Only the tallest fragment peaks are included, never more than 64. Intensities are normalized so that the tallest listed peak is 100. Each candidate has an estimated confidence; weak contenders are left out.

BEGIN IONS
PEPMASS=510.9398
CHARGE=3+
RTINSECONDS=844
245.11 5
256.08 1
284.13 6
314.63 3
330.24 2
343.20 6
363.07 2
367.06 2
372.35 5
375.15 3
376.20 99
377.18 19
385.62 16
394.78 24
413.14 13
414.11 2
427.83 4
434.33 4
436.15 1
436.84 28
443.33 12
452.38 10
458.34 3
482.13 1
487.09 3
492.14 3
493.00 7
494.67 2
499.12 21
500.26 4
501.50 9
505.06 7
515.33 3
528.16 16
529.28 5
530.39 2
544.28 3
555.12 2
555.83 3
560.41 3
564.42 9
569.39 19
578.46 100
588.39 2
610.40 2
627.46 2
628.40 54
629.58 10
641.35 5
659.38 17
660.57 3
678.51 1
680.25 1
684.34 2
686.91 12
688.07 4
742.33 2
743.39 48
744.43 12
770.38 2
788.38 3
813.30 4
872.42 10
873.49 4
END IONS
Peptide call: [TMT6plex]-LDGLDED[Dehydrated]GEK[TMT6plex]
Probability: 65%
Other contenders: [TMT6plex]-LDGLDEDGE[Dehydrated]K[TMT6plex] - 25%; none of these - 10%
Localization is not certain.
From protein: Alpha-2-macroglobulin receptor-associated protein (LRPAP1, P30533)
Residues: 98-107
Species: Homo sapiens
Peak identities for the first candidate: 578.46 (b9 2+), 376.20 (y1), 628.40 (b4), 743.39 (b5), 436.84 (b6 2+), 394.78 (y5 2+), 377.18 (y1 13C), 569.39 (b9-H2O 2+), 659.38 (y4), 385.62 (y5-H2O 2+), 744.43 (b5 13C), 443.33 (y6-H2O 2+), 452.38 (y6 2+), 872.42 (b6), 629.58 (b4 13C), 343.20 (b1), 641.35 (y4-H2O), 372.35 (b5 2+), 873.49 (b6 13C), 515.33 (b3), 788.38 (y5), 458.34 (b2), 660.57 (y4 13C), 544.28 (y3-H2O)

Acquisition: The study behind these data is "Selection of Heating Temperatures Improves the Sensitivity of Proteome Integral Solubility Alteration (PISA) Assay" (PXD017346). The sample was taken from Homo sapiens. Sample details: material: cell line lysate. Digestion was done with trypsin. These are CID spectra acquired on Orbitrap Fusion. The fragment scans are low resolution (about ±0.5 m/z).